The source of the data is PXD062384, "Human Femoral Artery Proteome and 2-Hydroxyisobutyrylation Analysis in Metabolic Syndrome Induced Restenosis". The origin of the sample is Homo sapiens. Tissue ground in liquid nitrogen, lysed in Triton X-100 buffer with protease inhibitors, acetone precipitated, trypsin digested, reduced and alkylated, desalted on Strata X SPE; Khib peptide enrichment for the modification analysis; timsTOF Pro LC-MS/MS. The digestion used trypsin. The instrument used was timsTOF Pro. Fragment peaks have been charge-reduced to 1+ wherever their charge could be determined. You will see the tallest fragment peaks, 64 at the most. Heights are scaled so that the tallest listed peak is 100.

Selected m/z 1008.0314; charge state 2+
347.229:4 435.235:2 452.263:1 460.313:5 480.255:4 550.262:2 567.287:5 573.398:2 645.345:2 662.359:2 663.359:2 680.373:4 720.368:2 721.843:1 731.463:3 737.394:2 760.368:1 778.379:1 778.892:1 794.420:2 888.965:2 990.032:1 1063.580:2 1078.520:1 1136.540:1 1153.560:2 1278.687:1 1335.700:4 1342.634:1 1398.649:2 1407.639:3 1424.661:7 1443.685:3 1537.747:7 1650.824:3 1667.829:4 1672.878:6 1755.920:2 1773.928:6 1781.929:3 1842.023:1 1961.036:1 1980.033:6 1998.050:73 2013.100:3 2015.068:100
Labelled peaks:
ion	m/z
y3	347.23
y4	460.31
y5	573.40
y7	731.46
y11	1063.58
y14	1278.69
y15	1335.70
y18	1672.88
y19	1773.93
b4	480.26
b5	567.29
b6	680.37
b7	737.39
b8	794.42
b13	1153.56
b16^2	721.84
b17^2	778.38
b19	1781.93
y19-18	1755.92
b5-17	550.26
b6-18	662.36
b6-17	663.36
b7-17	720.37
b12-18	1078.52
b13-17	1136.54
b16-18	1424.66
b17-18	1537.75
b18-18	1650.82
a4	452.26
precursor	2015.07
Best candidate: QLTHSLGGGTGSGMGTLLISK, 0.75; alternatively QLTHSLGGGTGSGMGTLLLSK, 0.20
The I/L forms fit the peaks equally well.